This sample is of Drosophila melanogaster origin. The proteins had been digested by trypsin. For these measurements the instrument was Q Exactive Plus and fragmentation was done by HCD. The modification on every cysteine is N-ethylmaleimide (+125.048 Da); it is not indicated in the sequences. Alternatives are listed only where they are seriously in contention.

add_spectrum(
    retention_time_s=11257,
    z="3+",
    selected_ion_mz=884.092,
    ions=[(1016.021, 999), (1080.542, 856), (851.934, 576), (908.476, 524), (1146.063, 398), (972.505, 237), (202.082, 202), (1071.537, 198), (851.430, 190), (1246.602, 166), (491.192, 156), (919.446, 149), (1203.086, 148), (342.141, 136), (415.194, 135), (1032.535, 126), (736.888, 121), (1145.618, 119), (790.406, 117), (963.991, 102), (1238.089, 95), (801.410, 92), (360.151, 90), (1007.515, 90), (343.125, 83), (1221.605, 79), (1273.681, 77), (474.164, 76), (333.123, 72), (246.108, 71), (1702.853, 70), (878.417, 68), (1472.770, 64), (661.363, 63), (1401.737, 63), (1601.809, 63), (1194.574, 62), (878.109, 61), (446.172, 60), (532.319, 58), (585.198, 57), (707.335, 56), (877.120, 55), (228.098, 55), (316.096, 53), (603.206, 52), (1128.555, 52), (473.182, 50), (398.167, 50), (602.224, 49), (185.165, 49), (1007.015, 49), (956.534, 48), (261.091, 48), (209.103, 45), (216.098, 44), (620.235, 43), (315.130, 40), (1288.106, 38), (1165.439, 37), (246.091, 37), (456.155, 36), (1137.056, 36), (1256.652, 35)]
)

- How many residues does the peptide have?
  Its length is 23 residues.

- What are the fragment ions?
  532.32 = y4; 661.36 = y5 +E; 790.41 = y6 +E; 919.45 = y7 +E; 1032.54 = y8 +L; 1145.62 = y9 +L; 1273.68 = y10 +Q; 1401.74 = y11 +Q; 1472.77 = y12 +A; 736.89 = y12^2+; 1601.81 = y13 +E; 801.41 = y13^2+; 1702.85 = y14 +T; 851.93 = y14^2+; 908.48 = y15^2+ +L; 972.51 = y16^2+ +Q; 1016.02 = y17^2+ +S; 1080.54 = y18^2+ +E; 1146.06 = y19^2+ +M; 1203.09 = y20^2+ +N; 1246.60 = y21^2+ +S; 246.11 = b3 +SAS; 360.15 = b4 +N; 491.19 = b5 +M; 620.24 = b6 +E; 1256.65 = y10-NH3; 963.99 = y16-NH3^2+; 1007.02 = y17-H2O^2+; 1007.52 = y17-NH3^2+; 1071.54 = y18-H2O^2+; 1137.06 = y19-H2O^2+; 1194.57 = y20-NH3^2+; 1238.09 = y21-NH3^2+; 228.10 = b3-H2O; 342.14 = b4-H2O; 343.13 = b4-NH3; 473.18 = b5-H2O; 474.16 = b5-NH3; 602.22 = b6-H2O; 603.21 = b6-NH3; 878.42 = prec-NH3^3+; 202.08 = internal SN; 216.10 = internal SQ; 246.09 = internal NM; 261.09 = internal ME; 333.12 = internal SNM

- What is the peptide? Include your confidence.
  SASNMESQLTEAQQLLEEETRQK, 99%